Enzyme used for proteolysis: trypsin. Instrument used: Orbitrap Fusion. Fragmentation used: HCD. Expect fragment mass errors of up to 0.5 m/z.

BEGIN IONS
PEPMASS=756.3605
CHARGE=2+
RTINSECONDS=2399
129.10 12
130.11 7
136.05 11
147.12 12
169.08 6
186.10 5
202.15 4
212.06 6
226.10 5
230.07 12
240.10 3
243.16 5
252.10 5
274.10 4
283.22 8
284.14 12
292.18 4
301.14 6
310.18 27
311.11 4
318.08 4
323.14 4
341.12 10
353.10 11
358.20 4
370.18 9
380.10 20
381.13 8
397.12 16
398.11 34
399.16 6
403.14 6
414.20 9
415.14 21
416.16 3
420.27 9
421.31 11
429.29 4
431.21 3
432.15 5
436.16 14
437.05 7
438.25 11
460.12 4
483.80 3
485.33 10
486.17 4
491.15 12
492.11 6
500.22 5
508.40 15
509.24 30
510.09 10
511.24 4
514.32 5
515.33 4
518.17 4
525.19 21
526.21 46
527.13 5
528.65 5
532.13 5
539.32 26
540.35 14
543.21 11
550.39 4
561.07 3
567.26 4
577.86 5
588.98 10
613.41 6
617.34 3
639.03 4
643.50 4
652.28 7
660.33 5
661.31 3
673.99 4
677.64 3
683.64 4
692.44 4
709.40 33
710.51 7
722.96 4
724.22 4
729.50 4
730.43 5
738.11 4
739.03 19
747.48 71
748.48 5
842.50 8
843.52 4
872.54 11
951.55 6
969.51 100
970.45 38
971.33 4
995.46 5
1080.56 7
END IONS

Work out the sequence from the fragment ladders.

The precursor m/z of 756.3605 at charge 2+ translates to a neutral mass of 1510.706 Da.

y series | from C-terminus | start H2O + H+ (19.018):
y1 147.12: +128.10 = K/Q
y2 310.18: +163.06 = Y
y3 438.25: +128.07 = K/Q
y4 539.32: +101.07 = T
y5 652.28: +112.96 = L/I
y6 709.40: +57.12 = G
y7 872.54: +163.14 = Y
y8 969.51: +96.97 = P
Gap between the last y ion and the whole peptide (MH+): 542.20 = a stretch that the mass alone does not identify

From the N-terminus, the b series, with one proton (1.007) as its origin:
b2 186.10: +185.09 = perhaps A + N, or G + K/Q (order unknown)
b3 301.14: +115.04 = D
b4 415.14: +114.00 = N
b5 543.21: +128.07 = K/Q

Putting the steps together: [185.09]DN(K/Q)PYGLT(K/Q)Y(K/Q). This is not a full sequence. L is written for L/I.

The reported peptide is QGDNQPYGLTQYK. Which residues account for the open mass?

185.09: QG, 185.080 by calculation
The whole peptide comes to 1510.705 Da, against 1510.706 measured.

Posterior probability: 0.99
Fragment ions:
| m/z | ion |
|---|---|
| 129.10 | y1-H2O |
| 136.05 | immonium Y |
| 147.12 | y1 |
| 169.08 | b2-NH3 |
| 186.10 | b2 |
| 284.14 | b3-NH3 |
| 292.18 | y2-H2O |
| 301.14 | b3 |
| 310.18 | y2 |
| 397.12 | b4-H2O |
| 398.11 | b4-NH3 |
| 399.16 | b4-NH3 M+1 |
| 415.14 | b4 |
| 416.16 | b4 M+1 |
| 420.27 | y3-H2O |
| 421.31 | y3-NH3 |
| 438.25 | y3 |
| 485.33 | y8^2 |
| 525.19 | b5-H2O |
| 526.21 | b5-NH3 |
| 527.13 | b5-NH3 M+1 |
| 539.32 | y4 |
| 543.21 | b5 |
| 652.28 | y5 |
| 709.40 | y6 |
| 710.51 | y6 M+1 |
| 747.48 | p-H2O^2 |
| 872.54 | y7 |
| 951.55 | y8-H2O |
| 969.51 | y8 |
| 970.45 | y8 M+1 |
| 1080.56 | y9-NH3 |